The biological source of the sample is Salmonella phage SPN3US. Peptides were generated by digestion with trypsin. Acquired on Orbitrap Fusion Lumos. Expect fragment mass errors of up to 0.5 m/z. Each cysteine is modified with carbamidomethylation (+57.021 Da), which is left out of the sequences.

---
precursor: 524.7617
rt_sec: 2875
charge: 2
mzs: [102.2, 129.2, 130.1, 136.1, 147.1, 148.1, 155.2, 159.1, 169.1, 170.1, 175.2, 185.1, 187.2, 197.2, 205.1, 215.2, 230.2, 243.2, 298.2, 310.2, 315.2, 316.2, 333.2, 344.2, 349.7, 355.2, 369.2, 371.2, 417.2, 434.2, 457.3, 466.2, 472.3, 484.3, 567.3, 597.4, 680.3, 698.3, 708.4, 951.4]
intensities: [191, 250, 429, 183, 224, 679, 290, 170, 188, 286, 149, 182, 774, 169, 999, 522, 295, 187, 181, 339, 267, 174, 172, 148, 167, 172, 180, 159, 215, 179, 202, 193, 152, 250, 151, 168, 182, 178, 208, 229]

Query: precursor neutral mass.
Take the m/z, subtract 1.00728, multiply what remains by 2, and you get 1047.509 Da.

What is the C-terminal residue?
It is glutamate (E).

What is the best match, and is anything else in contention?
LTIESATQGE
Conf.: almost certain, 99%

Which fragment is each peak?
y1-H2O 130.1, y1 148.1, a2 187.2, b2-H2O 197.2, y2 205.1, b2 215.2, b3-H2O 310.2, y3-H2O 315.2, y3 333.2, y4-NH3 417.2, y4 434.2, b4 457.3, b6-H2O 597.4, b7-H2O 698.3

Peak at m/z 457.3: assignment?
m/z 457.3, ion b4, the first 4 residues (LTIE), charge 1+.

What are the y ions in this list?
y1, y2, y3 and y4.